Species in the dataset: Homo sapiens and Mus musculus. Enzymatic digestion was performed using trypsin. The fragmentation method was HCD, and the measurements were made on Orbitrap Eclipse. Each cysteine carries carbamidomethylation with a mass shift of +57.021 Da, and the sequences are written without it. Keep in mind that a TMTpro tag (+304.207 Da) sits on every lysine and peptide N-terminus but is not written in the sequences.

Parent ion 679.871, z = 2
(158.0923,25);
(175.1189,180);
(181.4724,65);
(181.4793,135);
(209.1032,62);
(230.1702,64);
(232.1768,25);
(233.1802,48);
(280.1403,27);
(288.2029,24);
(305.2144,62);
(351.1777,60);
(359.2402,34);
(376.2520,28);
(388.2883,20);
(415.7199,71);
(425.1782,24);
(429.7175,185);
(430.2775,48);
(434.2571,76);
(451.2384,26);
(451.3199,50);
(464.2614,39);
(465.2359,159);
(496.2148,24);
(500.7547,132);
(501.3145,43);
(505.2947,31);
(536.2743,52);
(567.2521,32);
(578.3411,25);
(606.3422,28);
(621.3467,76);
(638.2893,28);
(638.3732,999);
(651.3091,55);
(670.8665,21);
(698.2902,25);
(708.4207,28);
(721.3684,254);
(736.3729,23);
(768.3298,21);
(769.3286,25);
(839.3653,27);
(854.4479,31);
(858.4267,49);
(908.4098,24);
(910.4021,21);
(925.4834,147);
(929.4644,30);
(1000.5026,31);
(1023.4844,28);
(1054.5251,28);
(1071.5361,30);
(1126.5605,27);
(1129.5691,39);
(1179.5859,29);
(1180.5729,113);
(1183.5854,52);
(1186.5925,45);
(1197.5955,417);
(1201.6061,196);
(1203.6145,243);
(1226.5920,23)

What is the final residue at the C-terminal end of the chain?
Arginine, i.e. R.

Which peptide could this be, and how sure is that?
EATDHAAALR [99%]

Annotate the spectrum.
175.1189 = y1, 288.2029 = y2, 359.2402 = y3, 430.2775 = y4, 501.3145 = y5, 638.3732 = y6, 854.4479 = y8, 925.4834 = y9, 434.2571 = b1, 505.2947 = b2, 606.3422 = b3, 721.3684 = b4, 858.4267 = b5, 429.7175 = b5 2+, 929.4644 = b6, 465.2359 = b6 2+, 1000.5026 = b7, 500.7547 = b7 2+, 1071.5361 = b8, 536.2743 = b8 2+, 158.0923 = y1-NH3, 621.3467 = y6-NH3, 736.3729 = y7-NH3, 578.3411 = a3, 670.8665 = prec-H2O 2+, 209.1032 = int. HA, 280.1403 = int. HAA, 351.1777 = int. HAAA, 425.1782 = int. ATDH, 305.2144 = cleaved tag

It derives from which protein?
Kazrin (Kazn, Q69ZS8, Mus musculus), residues 219 to 228.

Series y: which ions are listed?
y1, y2, y3, y4, y5, y6, y8 and y9.